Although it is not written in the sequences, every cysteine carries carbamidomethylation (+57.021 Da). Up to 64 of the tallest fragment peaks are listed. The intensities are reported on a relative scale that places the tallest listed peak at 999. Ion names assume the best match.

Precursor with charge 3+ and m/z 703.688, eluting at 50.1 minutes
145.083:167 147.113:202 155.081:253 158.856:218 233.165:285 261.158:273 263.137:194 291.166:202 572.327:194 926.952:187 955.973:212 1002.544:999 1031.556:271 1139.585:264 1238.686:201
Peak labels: y1 +K at 147.113 | y3 +SG at 291.166 | y10 at 1002.544 | y11 +H at 1139.585 | y12 +V at 1238.686 | y18++ at 926.952
Top candidate: AGAGDDEAAIVHPTVVDSLSGK (probable, 90%)
Chemical formula: C89H145N25O34 | Theoretical neutral mass: 2108.0386 Da | Share of listed intensity explained: 50% | Backbone bonds with an ion: 6 of 21 | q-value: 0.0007 | Protein match: RCC1-like domain-containing protein (ASPBRDRAFT_112243, A0A1L9UYM6) | Observed mass: 2108.042 Da | Order not shown by the fragments: A1-G4, D5-I10, P13-L19, S20-G21

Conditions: The sample analysed here came from Aspergillus brasiliensis CBS 101740. Experimental condition: strain: CBS 101740; material: conidia; treatment: pulsed light; dose: 1.24 J/cm2. Proteins were subjected to digestion with trypsin. Instrument for these spectra: Q Exactive HF.